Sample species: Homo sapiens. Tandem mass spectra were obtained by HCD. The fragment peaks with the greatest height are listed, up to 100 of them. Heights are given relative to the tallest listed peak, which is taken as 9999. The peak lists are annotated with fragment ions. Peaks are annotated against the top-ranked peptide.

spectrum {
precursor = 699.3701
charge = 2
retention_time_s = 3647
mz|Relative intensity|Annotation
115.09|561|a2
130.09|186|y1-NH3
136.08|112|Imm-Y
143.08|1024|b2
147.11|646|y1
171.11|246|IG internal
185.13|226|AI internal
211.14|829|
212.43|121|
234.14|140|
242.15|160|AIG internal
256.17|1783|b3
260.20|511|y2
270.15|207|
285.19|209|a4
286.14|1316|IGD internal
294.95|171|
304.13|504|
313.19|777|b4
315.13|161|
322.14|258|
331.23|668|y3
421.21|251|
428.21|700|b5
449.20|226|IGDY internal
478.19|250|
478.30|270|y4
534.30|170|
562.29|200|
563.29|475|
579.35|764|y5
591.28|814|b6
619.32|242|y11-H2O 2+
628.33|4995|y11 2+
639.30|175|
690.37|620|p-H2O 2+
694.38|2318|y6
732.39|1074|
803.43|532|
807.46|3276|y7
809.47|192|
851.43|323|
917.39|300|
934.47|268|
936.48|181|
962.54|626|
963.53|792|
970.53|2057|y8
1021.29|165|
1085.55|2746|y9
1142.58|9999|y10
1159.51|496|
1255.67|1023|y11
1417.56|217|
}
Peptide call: AAIGDYLDTFALK
Reliability: 0.99
Mods: none | Formula: C65H100N14O20 | Calculated mass: 1396.7238 Da | Explained intensity: 81% | Cleavages seen: 11 of 12 | Taxon: Homo sapiens | Measured neutral mass: 1396.726 Da | Order not fixed by the main ion series: none
Likely also present: HELMQYDLEMAAQDLASK, charge 3, m/z 698.33; its peaks: 234.14 = y2, 639.30 = b5, 732.39 = y7, 803.43 = y8, 917.39 = b7, 934.47 = y9, 1159.51 = b9